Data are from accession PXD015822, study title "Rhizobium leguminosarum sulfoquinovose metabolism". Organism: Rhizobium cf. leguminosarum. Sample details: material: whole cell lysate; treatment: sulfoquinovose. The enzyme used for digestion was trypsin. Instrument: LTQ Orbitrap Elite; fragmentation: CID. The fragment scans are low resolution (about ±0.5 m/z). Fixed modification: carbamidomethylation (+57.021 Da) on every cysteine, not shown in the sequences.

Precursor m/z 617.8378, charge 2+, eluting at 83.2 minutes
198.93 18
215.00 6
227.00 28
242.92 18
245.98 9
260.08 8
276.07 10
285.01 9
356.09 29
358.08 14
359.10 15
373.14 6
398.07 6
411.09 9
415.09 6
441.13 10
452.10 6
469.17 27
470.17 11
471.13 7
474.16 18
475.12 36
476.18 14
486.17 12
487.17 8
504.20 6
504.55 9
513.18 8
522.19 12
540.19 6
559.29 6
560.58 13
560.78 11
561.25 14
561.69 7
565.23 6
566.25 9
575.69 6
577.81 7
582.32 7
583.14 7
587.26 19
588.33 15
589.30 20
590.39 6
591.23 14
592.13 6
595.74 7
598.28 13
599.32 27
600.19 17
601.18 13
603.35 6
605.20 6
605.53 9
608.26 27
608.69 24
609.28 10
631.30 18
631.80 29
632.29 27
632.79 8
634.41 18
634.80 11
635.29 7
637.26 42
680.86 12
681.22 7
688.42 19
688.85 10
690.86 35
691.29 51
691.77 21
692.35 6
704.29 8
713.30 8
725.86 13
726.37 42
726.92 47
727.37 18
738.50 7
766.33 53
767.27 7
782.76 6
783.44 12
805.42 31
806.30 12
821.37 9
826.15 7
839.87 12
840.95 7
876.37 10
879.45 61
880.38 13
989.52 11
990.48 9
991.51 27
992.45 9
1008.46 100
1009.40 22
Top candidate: LLELEDYLAR (very strong)
PTMs: none; Formula: C56H91N13O18; Calculated monoisotopic mass: 1233.6605 Da; Intensity explained: 33%; Backbone bonds with an ion: 8 of 9; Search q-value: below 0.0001; Measured neutral mass: 1233.661 Da
What each peak is:
y2 245.98
y3 359.10
y4 522.19
y5 637.26
y6 766.33
y7 879.45
y8 1008.46
y9^2+ 561.25
b2 227.00
b3 356.09
b4 469.17
b5 598.28
b6 713.30
b7 876.37
b8 989.52
y4-H2O 504.20
precursor-H2O^2+ 608.69
b4 iso1 470.17
y6 iso1 767.27
y7 iso1 880.38
b8 iso1 990.48
y8 iso1 1009.40